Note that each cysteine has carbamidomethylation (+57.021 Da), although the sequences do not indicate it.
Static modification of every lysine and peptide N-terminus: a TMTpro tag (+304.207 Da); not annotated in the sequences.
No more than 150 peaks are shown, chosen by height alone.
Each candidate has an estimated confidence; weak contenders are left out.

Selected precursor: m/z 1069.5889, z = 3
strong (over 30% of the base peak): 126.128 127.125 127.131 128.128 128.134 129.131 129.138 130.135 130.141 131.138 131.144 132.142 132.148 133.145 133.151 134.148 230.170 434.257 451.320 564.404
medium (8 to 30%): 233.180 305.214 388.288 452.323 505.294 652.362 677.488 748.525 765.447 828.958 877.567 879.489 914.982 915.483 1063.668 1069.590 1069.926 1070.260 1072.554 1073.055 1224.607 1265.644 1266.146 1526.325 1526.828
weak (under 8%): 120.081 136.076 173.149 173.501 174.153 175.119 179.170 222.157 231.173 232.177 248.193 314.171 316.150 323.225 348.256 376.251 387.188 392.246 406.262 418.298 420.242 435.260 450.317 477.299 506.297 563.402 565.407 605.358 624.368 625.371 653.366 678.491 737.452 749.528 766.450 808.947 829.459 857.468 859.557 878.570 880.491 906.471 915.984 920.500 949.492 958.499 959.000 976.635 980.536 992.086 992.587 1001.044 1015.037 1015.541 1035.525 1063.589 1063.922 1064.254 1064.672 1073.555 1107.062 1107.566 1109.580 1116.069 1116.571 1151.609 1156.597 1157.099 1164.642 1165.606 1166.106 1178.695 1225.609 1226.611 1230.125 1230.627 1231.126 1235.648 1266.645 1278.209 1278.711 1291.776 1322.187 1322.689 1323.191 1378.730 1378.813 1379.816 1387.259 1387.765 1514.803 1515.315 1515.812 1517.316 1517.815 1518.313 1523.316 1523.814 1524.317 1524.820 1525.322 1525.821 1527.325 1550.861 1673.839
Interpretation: EAFLNTEDKGDSLDSVEALIK, very strong
Elemental formula: C123[13C]21H235N27[15N]6O47
Error: -2.8 ppm
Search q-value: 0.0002
Observed mass: 3205.745 Da
Order not fixed by the main ion series: none
Fragment ions:
m/z 120.081: imm F
m/z 126.128: tag reporter
m/z 127.125: tag reporter
m/z 127.131: tag reporter
m/z 128.128: tag reporter
m/z 128.134: tag reporter
m/z 129.131: tag reporter
m/z 129.138: tag reporter
m/z 130.135: tag reporter
m/z 130.141: tag reporter
m/z 131.138: tag reporter
m/z 131.144: tag reporter
m/z 132.142: tag reporter
m/z 132.148: tag reporter
m/z 133.145: tag reporter
m/z 133.151: tag reporter
m/z 134.148: tag reporter
m/z 305.214: tag ion
m/z 314.171: int(EAL)
m/z 316.150: int(DSL)
m/z 387.188: int(SVEA)
m/z 406.262: a1
m/z 434.257: b1
m/z 435.260: b1 iso1
m/z 451.320: y1
m/z 452.323: y1 iso1
m/z 477.299: a2
m/z 505.294: b2
m/z 506.297: b2 iso1
m/z 564.404: y2
m/z 565.407: y2 iso1
m/z 605.358: int(DKG)
m/z 624.368: a3
m/z 625.371: a3 iso1
m/z 652.362: b3
m/z 653.366: b3 iso1
m/z 677.488: y3
m/z 678.491: y3 iso1
m/z 737.452: a4
m/z 748.525: y4
m/z 749.528: y4 iso1
m/z 765.447: b4
m/z 766.450: b4 iso1
m/z 828.958: b9(2+)
m/z 829.459: b9(2+) iso1
m/z 857.468: b10(2+)
m/z 859.557: y5-H2O
m/z 877.567: y5
m/z 878.570: y5 iso1
m/z 879.489: b5
m/z 880.491: b5 iso1
m/z 906.471: b11-NH3(2+)
m/z 914.982: b11(2+)
m/z 915.483: b11(2+) iso1
m/z 915.984: b11(2+) iso2
m/z 949.492: b12-H2O(2+)
m/z 958.499: b12(2+)
m/z 959.000: b12(2+) iso1
m/z 976.635: y6
m/z 980.536: b6
m/z 992.086: y13(2+)
m/z 992.587: y13(2+) iso1
m/z 1015.037: b13(2+)
m/z 1015.541: b13(2+) iso1
m/z 1063.589: precursor-H2O(3+)
m/z 1063.668: y7
m/z 1063.922: precursor-H2O(3+) iso1
m/z 1064.254: precursor-H2O(3+) iso2
m/z 1064.672: y7 iso1
m/z 1069.590: precursor(3+)
m/z 1069.926: precursor(3+) iso1
m/z 1070.260: precursor(3+) iso2
m/z 1072.554: b14(2+)
m/z 1073.055: b14(2+) iso1
m/z 1073.555: b14(2+) iso2
m/z 1107.062: b15-H2O(2+)
m/z 1107.566: b15-H2O(2+) iso1
m/z 1109.580: b7
m/z 1116.069: b15(2+)
m/z 1116.571: b15(2+) iso1
m/z 1156.597: b16-H2O(2+)
m/z 1157.099: b16-H2O(2+) iso1
m/z 1164.642: y16(2+)
m/z 1165.606: b16(2+)
m/z 1166.106: b16(2+) iso1
m/z 1178.695: y8
m/z 1224.607: b8
m/z 1225.609: b8 iso1
m/z 1226.611: b8 iso2
m/z 1230.125: b17(2+)
m/z 1230.627: b17(2+) iso1
m/z 1231.126: b17(2+) iso2
m/z 1265.644: b18(2+)
m/z 1266.146: b18(2+) iso1
m/z 1266.645: b18(2+) iso2
m/z 1278.209: y18(2+)
m/z 1278.711: y18(2+) iso1
m/z 1291.776: y9
m/z 1322.187: b19(2+)
m/z 1322.689: b19(2+) iso1
m/z 1323.191: b19(2+) iso2
m/z 1378.730: b20(2+)
m/z 1378.813: y10
m/z 1379.816: y10 iso1
m/z 1387.259: y20(2+)
m/z 1387.765: y20(2+) iso1
m/z 1550.861: y12

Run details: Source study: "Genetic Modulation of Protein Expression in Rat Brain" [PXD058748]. The sample analysed here came from Rattus norvegicus. Peptides were generated by digestion with trypsin. The mass spectrometer used was Orbitrap Fusion, with HCD as the fragmentation method.